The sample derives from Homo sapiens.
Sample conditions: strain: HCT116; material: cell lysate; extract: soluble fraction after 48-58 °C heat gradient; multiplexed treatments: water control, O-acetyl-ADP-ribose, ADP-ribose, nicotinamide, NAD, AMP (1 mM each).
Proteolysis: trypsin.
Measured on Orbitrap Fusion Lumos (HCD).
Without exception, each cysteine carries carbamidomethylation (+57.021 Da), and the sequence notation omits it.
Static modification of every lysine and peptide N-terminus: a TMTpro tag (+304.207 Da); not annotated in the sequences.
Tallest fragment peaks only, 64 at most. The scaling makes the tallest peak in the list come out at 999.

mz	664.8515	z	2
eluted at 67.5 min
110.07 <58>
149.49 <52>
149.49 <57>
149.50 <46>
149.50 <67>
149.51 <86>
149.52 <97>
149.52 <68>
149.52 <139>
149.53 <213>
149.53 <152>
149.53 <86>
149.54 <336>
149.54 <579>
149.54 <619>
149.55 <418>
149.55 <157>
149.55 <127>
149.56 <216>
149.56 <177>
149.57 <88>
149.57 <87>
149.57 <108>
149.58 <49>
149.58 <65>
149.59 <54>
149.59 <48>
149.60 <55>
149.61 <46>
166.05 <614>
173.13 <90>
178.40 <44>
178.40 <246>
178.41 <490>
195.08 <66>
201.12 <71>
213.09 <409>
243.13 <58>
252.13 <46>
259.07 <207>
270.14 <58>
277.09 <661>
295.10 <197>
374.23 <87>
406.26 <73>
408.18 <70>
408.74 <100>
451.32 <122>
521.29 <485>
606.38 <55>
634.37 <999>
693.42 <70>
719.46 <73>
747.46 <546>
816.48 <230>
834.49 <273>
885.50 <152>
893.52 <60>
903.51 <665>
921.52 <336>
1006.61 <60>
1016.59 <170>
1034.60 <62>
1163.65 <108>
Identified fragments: 166.05 is y1; 173.13 is LS-CO internal; 201.12 is LS internal; 243.13 is LE internal; 277.09 is y2-H2O; 295.10 is y2; 406.26 is b1; 408.18 is y3; 521.29 is b2; 606.38 is a3; 634.37 is b3; 719.46 is a4; 747.46 is b4; 816.48 is b5-H2O; 834.49 is b5; 893.52 is a6; 903.51 is b6-H2O; 921.52 is b6; 1006.61 is a7; 1016.59 is b7-H2O; 1034.60 is b7; 1163.65 is b8
What it could be:
1. TDLLSSLEM[Oxidation], 0.99
Mods: oxidation on M9 | Molecular formula: C50[13C]7H98N10[15N]2O21S | Calculated monoisotopic mass: 1327.6866 Da | Precursor mass error: +1.4 ppm | Share of listed intensity explained: 48% | Backbone bonds with an ion: 8 of 8 | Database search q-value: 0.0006 | Cleavage: one end was not made by the enzyme | Order not fixed by the main ion series: none